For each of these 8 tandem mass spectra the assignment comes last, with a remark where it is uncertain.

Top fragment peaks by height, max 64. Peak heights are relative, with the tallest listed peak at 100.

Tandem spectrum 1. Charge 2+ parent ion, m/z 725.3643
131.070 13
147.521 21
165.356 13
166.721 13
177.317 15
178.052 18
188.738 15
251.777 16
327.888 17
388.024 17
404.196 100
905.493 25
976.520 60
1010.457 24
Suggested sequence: VADGMAFGALLPC[Carbamidomethyl]K (0.60)
Measured neutral mass: 1448.714 Da
Annotation: 404.196 -> y3; 905.493 -> y8; 976.520 -> y9

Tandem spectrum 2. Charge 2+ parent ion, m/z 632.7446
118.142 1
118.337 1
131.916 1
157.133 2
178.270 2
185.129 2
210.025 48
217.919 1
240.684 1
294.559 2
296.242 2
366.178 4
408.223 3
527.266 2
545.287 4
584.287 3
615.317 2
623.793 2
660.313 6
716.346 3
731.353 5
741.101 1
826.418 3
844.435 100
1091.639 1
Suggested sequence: no peptide assigned
Measured neutral mass: 1263.475 Da

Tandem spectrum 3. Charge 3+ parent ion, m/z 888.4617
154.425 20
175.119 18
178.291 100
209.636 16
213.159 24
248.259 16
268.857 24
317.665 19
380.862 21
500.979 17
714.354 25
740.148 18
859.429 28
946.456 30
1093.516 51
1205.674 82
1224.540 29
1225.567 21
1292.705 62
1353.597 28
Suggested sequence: unidentified
Measured neutral mass: 2662.363 Da

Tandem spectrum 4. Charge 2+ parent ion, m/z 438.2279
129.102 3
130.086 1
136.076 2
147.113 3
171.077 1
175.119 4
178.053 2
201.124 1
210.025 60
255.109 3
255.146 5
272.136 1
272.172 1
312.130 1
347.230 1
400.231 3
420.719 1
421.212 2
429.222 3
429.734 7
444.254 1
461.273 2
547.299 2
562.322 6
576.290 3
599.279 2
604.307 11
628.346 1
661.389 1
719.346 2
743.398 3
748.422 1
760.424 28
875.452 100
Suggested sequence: DRGFGAPR (0.95)
Molecular formula: C37H58N14O11; Theoretical neutral mass: 874.4409 Da; Share of listed intensity explained: 57%; Bonds covered: 6 of 7; Measured neutral mass: 874.441 Da
Annotation: 175.119 -> y1; 272.172 -> y2; 400.231 -> y4; 547.299 -> y5; 760.424 -> y7; 272.136 -> b2; 255.146 -> y2-NH3; 743.398 -> y7-NH3; 255.109 -> b2-NH3; 312.130 -> b3-NH3; 429.222 -> precursor-H2O(2+); 875.452 -> precursor

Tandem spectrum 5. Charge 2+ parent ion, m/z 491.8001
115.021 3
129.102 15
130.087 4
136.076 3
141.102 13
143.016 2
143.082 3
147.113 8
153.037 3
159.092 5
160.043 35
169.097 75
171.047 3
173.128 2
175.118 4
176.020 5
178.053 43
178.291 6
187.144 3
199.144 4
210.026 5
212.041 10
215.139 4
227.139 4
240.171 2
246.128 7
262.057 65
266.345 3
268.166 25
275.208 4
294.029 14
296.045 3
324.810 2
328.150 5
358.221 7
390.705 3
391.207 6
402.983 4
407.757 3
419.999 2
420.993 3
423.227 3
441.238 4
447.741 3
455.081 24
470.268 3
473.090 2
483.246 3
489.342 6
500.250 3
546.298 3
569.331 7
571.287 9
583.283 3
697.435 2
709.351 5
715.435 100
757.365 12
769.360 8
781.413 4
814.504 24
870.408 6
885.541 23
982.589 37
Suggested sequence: no confident match
Measured neutral mass: 981.586 Da

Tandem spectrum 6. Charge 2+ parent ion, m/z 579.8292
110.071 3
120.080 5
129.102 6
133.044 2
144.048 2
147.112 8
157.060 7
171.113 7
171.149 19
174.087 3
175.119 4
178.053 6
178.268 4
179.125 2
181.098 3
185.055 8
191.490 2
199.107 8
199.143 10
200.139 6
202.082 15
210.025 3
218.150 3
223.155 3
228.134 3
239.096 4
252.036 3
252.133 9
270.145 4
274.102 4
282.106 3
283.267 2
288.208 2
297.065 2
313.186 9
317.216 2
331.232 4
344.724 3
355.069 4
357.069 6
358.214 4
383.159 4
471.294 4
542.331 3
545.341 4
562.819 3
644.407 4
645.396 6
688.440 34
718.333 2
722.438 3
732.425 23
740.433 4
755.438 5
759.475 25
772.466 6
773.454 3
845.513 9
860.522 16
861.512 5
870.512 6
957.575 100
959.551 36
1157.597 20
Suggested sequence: unidentified
Measured neutral mass: 1157.644 Da

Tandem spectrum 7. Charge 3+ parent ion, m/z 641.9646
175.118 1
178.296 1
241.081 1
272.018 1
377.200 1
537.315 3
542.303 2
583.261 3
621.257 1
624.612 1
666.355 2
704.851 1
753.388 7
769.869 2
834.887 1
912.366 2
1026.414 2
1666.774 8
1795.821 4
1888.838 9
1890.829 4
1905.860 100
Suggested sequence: QEEERQEGGQSESFKR (0.90)
Molecular formula: C77H122N26O32; Theoretical neutral mass: 1922.8718 Da; Share of listed intensity explained: 21%; Bonds covered: 7 of 15; Measured neutral mass: 1922.872 Da
Annotation: 175.118 -> y1; 537.315 -> y4; 666.355 -> y5; 753.388 -> y6; 377.200 -> y6(2+); 704.851 -> y12(2+); 1666.774 -> y14; 1795.821 -> y15; 241.081 -> b2-NH3; 912.366 -> b7-NH3; 1026.414 -> b9-NH3; 621.257 -> b11-NH3(2+)

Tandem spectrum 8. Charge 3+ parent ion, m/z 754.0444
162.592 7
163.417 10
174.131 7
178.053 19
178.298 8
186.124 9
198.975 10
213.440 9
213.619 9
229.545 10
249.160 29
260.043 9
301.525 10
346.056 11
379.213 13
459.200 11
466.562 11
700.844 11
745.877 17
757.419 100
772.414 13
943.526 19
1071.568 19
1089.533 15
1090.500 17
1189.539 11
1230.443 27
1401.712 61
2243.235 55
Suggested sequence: C[Carbamidomethyl]GLQLTDSSQVQSVPLDSGLR (0.90)
Molecular formula: C93H158N28O35S; Theoretical neutral mass: 2259.1165 Da; Share of listed intensity explained: 34%; Bonds covered: 5 of 20; Measured neutral mass: 2259.111 Da
Annotation: 757.419 -> y7; 379.213 -> y7(2+); 943.526 -> y9; 1071.568 -> y10; 459.200 -> b4; 1090.500 -> b10; 1189.539 -> b11

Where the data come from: Biological source: Mus musculus. Anti-Flag immunoprecipitation from transfected GC-1 cell lysates, SDS-PAGE, in-gel reduction, alkylation and tryptic digestion, C18 StageTip cleanup; nanoLC (Easy-nLC 1200) on Orbitrap Fusion Lumos, data-dependent HCD, label-free quantification. Digestion enzyme: trypsin. Mass spectrometer: Orbitrap Fusion Lumos. Fragment m/z values are singly charged equivalents where a charge could be assigned, and as recorded otherwise.